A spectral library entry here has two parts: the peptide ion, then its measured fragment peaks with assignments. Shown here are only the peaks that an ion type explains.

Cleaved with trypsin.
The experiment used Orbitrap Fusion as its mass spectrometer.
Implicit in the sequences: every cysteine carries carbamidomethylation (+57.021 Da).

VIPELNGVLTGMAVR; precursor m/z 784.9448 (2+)
```text
175.1185   30 (y1)
185.1648   28 (a2)
187.1444   6 (int. LT-CO)
199.1072   47 (int. PE-CO)
215.1375   9 (int. LT)
227.1021   100 (int. PE)
340.1852   24 (int. IPE)
533.2861   15 (y5)
634.3319   38 (y6)
670.3542   12 (y13-NH3++)
678.8616   30 (y13++)
747.4142   66 (y7)
903.5047   42 (y9)
1017.5527   69 (y10)
1130.6316   45 (y11)
1356.7214   55 (y13)
```
Confidence in the match: near certain, 99%

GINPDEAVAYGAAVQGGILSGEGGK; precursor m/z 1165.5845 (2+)
```text
213.0864   24 (int. PD)
261.1550   27 (y3)
285.1548   8 (b3)
327.1291   10 (int. NPD)
342.1295   45 (int. PDE)
413.1658   51 (int. PDEA)
447.2167   34 (y5)
456.1693   14 (int. NPDE)
512.2345   44 (int. PDEAV)
534.2514   56 (y6)
583.2708   28 (int. PDEAVA)
609.2510   11 (b6-NH3)
626.2745   23 (b6)
647.3267   51 (y7)
680.2927   13 (b7-NH3)
697.3152   39 (b7)
796.3883   15 (b8)
817.4272   13 (y9)
867.4230   11 (b9)
874.4626   68 (y10)
984.5061   10 (y11-H2O)
985.4888   38 (y11-NH3)
1002.5073   32 (y11)
1030.4746   9 (b10)
1101.5819   43 (y12)
1172.6235   44 (y13)
1243.6711   11 (y14)
1300.6832   93 (y15)
1463.7427   77 (y16)
1534.7782   100 (y17)
1633.8368   28 (y18)
1704.9038   22 (y19)
```
Confidence in the match: near certain, 99%